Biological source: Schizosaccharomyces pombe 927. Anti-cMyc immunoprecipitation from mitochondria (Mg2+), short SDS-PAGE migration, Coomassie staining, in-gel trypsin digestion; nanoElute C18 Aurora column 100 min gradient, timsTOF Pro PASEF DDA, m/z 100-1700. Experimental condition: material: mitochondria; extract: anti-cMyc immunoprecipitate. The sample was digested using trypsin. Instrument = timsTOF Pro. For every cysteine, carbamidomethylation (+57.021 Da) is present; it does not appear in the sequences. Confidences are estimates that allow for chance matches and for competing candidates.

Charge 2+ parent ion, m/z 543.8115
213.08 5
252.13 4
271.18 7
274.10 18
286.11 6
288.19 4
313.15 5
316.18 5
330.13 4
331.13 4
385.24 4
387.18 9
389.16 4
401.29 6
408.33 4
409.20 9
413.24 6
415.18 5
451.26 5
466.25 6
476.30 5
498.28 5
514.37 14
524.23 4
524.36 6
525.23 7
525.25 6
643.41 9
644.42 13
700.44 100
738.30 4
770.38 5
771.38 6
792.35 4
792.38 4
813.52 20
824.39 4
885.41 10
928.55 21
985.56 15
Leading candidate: TGDLGEILIR (0.99)
Modifications: none | Calculated mass: 1085.6081 Da | Mass error: +0.3 ppm | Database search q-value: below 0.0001 | Protein match: Small nuclear ribonucleoprotein F (smf1, O59734) | Protein positions: 57-66 | Protein's organism: Schizosaccharomyces pombe | Observed mass: 1085.608 Da
Identified fragments:
* 401.29 = y3
* 514.37 = y4
* 643.41 = y5
* 700.44 = y6
* 813.52 = y7
* 928.55 = y8
* 985.56 = y9
* 274.10 = b3
* 387.18 = b4
* 271.18 = y2-NH3
* 415.18 = internal DLGE